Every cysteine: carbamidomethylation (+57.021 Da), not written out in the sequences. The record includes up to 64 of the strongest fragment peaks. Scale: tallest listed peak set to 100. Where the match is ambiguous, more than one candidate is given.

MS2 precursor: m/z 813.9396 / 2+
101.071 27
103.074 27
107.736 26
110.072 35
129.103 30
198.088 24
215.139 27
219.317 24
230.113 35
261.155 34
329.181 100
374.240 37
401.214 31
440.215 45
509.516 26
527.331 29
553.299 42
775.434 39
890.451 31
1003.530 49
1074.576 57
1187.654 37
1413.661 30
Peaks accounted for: int(VTQ) at 329.181; y9 at 1074.576; y8 at 1003.530; b4 at 440.215; b5 at 553.299; y6 at 775.434; y10 at 1187.654; y7 at 890.451; y1-18 at 129.103; y4-18 at 527.331; Imm-Q at 101.071
Ranked matches: {"[Gln->pyro-Glu]-QVTQLAIDTEERLK": "fairly high"}
Molecular formula: C70H119N19O25; Calculated monoisotopic mass: 1625.8625 Da; Precursor error: +1.3 ppm; Backbone bonds with an ion: 5 of 13; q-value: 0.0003; Residues whose order the peaks leave open: Q1-Q4, T9-K14

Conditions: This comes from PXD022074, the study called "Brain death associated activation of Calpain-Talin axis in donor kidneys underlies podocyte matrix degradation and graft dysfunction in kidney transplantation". The sample material stems from Homo sapiens. Sample details: run type: fraction series; material: kidney cortex biopsy, pooled; fraction: gel slice 05. Proteolysis: trypsin. Data acquired on Q Exactive HF.